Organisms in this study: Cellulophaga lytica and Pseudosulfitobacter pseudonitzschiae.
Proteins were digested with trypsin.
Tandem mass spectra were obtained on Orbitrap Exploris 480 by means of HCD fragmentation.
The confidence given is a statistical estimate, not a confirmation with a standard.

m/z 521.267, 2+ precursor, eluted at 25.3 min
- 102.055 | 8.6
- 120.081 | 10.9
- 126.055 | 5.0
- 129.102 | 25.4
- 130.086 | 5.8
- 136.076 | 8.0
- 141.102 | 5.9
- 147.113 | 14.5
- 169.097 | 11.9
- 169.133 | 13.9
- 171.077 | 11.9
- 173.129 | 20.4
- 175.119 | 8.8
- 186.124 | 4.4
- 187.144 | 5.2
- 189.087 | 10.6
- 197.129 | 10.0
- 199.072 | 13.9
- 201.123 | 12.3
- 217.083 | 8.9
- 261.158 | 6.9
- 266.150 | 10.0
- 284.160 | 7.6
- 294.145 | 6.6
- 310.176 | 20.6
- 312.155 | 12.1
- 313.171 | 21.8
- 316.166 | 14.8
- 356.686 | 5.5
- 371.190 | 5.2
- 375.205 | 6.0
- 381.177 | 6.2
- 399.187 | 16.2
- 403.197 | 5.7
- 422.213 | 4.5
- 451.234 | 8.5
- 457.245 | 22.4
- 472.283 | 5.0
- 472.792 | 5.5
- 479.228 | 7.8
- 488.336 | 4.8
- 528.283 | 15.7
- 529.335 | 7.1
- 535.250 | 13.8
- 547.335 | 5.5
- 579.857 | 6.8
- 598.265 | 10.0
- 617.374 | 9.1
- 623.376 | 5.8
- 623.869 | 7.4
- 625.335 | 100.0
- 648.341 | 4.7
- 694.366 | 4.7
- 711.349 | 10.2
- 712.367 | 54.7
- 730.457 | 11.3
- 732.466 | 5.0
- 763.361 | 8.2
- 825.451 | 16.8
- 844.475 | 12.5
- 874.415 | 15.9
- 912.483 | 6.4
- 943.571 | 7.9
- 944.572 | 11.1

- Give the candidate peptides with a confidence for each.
  ESLSPAFYK (secure, 99%)

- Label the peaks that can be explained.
  a1	102.055
immonium F	120.081
y1-H2O	129.102
y1-NH3	130.086
immonium Y	136.076
int PA-CO	141.102
y1	147.113
int PA	169.097
int SL-CO	173.129
a2	189.087
b2-H2O	199.072
int SL	201.123
b2	217.083
y2	310.176
b3-H2O	312.155
y5²⁺	313.171
int PAF	316.166
y6²⁺	356.686
b4-H2O	399.187
int SPAF	403.197
y3	457.245
int PAFY	479.228
y4	528.283
y5	625.335
y6	712.367
y7	825.451
y8	912.483

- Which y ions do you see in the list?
  y1, y2, y3, y4, y5, y6, y7 and y8.

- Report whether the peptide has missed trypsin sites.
  The peptide contains none.

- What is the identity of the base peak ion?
  The identity of the m/z 625.335 peak is y5: the last 5 residues (PAFYK), charge 1+.

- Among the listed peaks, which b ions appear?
  b2.